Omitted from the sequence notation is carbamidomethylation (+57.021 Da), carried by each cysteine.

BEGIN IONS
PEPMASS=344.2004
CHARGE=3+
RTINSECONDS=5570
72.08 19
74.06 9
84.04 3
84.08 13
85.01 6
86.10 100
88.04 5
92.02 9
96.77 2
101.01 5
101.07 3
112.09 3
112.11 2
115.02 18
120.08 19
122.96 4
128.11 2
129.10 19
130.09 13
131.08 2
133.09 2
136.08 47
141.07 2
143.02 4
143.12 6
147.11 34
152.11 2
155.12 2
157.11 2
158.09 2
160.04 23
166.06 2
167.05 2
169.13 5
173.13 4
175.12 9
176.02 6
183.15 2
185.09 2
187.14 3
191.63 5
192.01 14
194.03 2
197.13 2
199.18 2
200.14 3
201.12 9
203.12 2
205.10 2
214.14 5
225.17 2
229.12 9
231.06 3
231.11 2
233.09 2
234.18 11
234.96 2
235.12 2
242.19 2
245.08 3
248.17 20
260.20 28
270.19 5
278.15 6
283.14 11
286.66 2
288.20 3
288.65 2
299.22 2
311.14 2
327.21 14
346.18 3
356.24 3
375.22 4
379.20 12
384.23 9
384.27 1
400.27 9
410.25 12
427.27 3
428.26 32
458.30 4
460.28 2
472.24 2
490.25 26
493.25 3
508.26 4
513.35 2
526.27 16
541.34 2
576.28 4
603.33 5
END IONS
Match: RLGTIDDIK - 0.99
Modifications: none
Molecular formula: C44H79N13O15
Theoretical neutral mass: 1029.5819 Da
Intensity explained: 45%
Cleavages seen: 7 of 8
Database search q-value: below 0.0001
Observed mass: 1029.579 Da
Residues whose order the peaks leave open: R1-L2
Ion assignments:
74.06	y1 2+
84.08	imm. K-NH3
86.10	imm. L/I
88.04	imm. D
112.09	imm. R-NH3
129.10	y1-H2O
130.09	y1-NH3
147.11	y1
242.19	y2-H2O
260.20	y2
270.19	b2
299.22	a3
327.21	b3
375.22	y3
400.27	a4
410.25	b4-H2O
428.26	b4
472.24	y4-H2O
490.25	y4
513.35	a5
541.34	b5
603.33	y5

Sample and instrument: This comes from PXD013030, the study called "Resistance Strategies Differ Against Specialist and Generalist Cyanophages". Sample conditions: organism: Synechococcus; treatment: cyanophage infection. The peptides come from proteins digested with trypsin. Mass spectrometer: Q Exactive. Fragmentation method: HCD.